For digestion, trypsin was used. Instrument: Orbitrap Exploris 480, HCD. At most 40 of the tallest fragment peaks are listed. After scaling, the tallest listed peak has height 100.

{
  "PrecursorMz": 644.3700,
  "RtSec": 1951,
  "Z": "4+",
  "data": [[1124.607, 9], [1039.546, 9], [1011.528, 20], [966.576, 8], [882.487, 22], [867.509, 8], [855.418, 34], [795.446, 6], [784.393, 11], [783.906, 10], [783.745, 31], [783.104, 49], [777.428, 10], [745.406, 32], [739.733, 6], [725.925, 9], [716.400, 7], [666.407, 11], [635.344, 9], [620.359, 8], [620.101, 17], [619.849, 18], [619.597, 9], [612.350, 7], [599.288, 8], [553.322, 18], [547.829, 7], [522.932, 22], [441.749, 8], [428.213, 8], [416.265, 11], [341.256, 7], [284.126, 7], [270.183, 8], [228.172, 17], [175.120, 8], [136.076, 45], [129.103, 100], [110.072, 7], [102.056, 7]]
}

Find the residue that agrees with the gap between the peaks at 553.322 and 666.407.
With a residue mass of 113.084, leucine or isoleucine (L/I) matches the gap of 113.085.

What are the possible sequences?
VKLSATARPVAVQELESELHQLR
Confidence: 99%

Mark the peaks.
102.056  immonium E
110.072  immonium H
175.120  y1
228.172  b2
270.183  VAV internal
341.256  b3
416.265  y3
428.213  AVQE internal
441.749  y7++
547.829  b11++
553.322  y4
619.597  y22++++
619.849  y22++++ isotope
620.101  y22++++ 2nd isotope
635.344  y16+++
666.407  y5
716.400  y19+++
725.925  b14++
745.406  y20+++
777.428  y6-H2O
783.104  y21+++
795.446  y6
882.487  y7
1011.528  y8
1124.607  y9